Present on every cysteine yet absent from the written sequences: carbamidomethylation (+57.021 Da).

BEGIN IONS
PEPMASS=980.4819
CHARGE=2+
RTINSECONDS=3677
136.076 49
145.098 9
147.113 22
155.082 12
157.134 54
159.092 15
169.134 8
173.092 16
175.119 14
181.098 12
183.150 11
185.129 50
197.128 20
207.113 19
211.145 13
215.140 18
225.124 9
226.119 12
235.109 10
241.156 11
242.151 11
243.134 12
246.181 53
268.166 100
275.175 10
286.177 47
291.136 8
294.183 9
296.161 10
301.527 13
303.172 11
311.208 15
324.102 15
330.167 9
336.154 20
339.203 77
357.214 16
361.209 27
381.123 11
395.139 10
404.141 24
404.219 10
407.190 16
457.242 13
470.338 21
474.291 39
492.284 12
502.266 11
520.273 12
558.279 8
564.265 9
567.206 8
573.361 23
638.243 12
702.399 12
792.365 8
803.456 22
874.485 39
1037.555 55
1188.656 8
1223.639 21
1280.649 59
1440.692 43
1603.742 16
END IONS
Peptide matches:
1. ALTAYCGWYATEVLDVK (confident)
Modifications: only the fixed ones | Calculated monoisotopic mass: 1958.9448 Da | Mass error: +2.3 ppm | Explained intensity: 79% | Bond coverage: 15 of 16 | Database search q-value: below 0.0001 | Observed mass: 1958.949 Da | Order taken from the database: A1-L2
Fragment ions: 136.076 = imm Y, 145.098 = internal TA-CO, 147.113 = y_1, 155.082 = internal TA-H2O, 157.134 = a_2, 159.092 = imm W, 173.092 = internal TA, 185.129 = b_2, 197.128 = internal LT-H2O, 207.113 = internal AY-CO, 215.140 = internal LT, 235.109 = internal AY, 246.181 = y_2, 268.166 = b_3-H2O, 286.177 = b_3, 324.102 = internal YC, 330.167 = internal TEV, 336.154 = internal TAY, 339.203 = b_4-H2O, 357.214 = b_4, 361.209 = y_3, 381.123 = internal YCG, 395.139 = internal AYC, 404.141 = internal CGW, 474.291 = y_4, 492.284 = a_5, 502.266 = b_5-H2O, 520.273 = b_5, 567.206 = internal YCGW, 573.361 = y_5, 702.399 = y_6, 803.456 = y_7, 874.485 = y_8, 1037.555 = y_9, 1223.639 = y_10, 1280.649 = y_11, 1440.692 = y_12, 1603.742 = y_13

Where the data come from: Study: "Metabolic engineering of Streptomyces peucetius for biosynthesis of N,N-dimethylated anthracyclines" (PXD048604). Sample from Streptomyces peucetius subsp. caesius. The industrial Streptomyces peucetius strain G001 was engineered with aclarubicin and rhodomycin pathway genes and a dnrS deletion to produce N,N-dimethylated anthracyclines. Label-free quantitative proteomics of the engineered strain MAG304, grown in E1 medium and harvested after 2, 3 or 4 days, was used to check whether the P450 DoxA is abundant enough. Protease used: trypsin. The spectra come from Q Exactive HF, and fragmentation was by HCD.